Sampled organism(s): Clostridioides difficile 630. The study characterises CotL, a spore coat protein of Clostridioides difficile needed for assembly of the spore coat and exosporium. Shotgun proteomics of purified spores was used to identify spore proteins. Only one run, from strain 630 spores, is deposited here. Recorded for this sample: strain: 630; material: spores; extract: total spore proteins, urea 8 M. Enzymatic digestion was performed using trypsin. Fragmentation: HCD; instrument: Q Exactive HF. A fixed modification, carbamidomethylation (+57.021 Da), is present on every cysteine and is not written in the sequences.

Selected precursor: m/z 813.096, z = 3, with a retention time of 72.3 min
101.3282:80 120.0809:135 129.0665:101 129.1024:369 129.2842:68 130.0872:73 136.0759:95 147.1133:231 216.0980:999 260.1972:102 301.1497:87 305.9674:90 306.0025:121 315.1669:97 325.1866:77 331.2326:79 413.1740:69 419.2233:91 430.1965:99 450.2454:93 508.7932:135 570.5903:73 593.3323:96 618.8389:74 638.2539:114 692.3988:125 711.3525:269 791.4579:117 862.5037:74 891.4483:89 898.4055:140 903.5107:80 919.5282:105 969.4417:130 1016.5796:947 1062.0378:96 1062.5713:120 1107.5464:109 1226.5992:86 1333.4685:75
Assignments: y1 +K = 147.1133, y2 +I = 260.1972, y3 +A = 331.2326, y5 +FD = 593.3323, y6 +V = 692.3988, y7 +V = 791.4579, y8 +A = 862.5037, y9 +G = 919.5282, y10 +P = 1016.5796, y10(2+) = 508.7932, b2 +TN = 216.0980, b3 +V = 315.1669, b4 +D = 430.1965, b13(2+) = 711.3525, y1-18 = 129.1024, y1-17 = 130.0872, b8-18 = 903.5107, int GA = 129.0665, int PGAV = 325.1866, immonium F = 120.0809
Possible identities: {"TNVDIIKHQEGADPGAVVFDAIK": 0.99}
PTMs: none
Chemical formula: C108H173N29O35
Calculated monoisotopic mass: 2436.2649 Da
Intensity explained: 69%
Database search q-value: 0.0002
Protein: Signal recognition particle receptor FtsY (ftsY, Q18BB1)
Protein positions: 278-300
Organism: Clostridioides difficile
Precursor neutral mass: 2436.266 Da